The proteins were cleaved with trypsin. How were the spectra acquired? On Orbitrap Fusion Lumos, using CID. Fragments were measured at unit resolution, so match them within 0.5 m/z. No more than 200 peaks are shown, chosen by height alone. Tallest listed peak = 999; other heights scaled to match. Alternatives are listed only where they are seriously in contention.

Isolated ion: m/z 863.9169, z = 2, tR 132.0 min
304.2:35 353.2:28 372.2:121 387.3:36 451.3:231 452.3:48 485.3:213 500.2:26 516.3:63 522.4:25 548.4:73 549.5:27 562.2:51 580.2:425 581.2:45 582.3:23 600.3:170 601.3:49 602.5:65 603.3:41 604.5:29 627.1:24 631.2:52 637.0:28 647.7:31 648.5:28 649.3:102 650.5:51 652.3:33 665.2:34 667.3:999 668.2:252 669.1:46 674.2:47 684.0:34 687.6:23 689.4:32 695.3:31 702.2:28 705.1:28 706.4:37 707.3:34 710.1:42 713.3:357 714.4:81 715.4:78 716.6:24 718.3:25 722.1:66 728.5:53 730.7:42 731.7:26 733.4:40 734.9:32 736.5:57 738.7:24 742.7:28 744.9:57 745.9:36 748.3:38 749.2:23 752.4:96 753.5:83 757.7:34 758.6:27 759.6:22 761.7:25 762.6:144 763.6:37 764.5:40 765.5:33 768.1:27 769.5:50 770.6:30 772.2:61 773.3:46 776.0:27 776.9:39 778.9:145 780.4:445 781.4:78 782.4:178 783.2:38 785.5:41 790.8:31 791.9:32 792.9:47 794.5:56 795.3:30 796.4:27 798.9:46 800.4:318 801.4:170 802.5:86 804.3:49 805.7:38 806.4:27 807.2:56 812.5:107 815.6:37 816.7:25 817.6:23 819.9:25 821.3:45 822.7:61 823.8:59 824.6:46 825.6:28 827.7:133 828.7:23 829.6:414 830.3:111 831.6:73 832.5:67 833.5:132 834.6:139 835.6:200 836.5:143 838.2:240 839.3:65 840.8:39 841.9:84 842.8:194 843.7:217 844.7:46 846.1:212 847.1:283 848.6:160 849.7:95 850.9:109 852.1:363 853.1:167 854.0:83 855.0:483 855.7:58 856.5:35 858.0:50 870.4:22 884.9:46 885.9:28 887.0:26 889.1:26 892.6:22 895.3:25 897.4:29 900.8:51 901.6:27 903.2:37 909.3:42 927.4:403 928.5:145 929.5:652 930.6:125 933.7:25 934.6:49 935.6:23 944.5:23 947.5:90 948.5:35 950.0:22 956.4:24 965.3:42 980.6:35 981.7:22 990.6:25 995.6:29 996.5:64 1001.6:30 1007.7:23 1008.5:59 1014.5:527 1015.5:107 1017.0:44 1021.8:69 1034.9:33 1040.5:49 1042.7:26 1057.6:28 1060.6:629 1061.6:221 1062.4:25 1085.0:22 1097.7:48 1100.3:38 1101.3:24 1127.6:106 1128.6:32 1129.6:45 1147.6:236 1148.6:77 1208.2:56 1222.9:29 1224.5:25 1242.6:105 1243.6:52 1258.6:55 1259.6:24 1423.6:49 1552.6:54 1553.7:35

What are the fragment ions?
304.2	y2
451.3	y3
580.2	y4
667.3	y5
780.4	y6
927.4	y7
1014.5	y8
1127.6	y9
1242.6	y10
372.2	b3
485.3	b4
600.3	b5
713.3	b6
800.4	b7
947.5	b8
1060.6	b9
1147.6	b10
1423.6	b12
1552.6	b13
649.3	y5-H2O
1224.5	y10-H2O
782.4	b7-H2O
929.5	b8-H2O
1129.6	b10-H2O
1258.6	b11-H2O
855.0	precursor-H2O++
452.3	y3 isotope
581.2	y4 isotope
601.3	b5 isotope
668.2	y5 isotope
714.4	b6 isotope
781.4	y6 isotope
783.2	b7-H2O isotope
801.4	b7 isotope
928.5	y7 isotope
930.6	b8-H2O isotope
948.5	b8 isotope
1015.5	y8 isotope
1061.6	b9 isotope
1128.6	y9 isotope
1148.6	b10 isotope
1243.6	y10 isotope
1259.6	b11-H2O isotope
1553.7	b13 isotope

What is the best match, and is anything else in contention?
(ac)-SEILDLSFLSEM(ox)ER (confidence 0.99)

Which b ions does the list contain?
b3, b4, b5, b6, b7, b8, b9, b10, b12 and b13.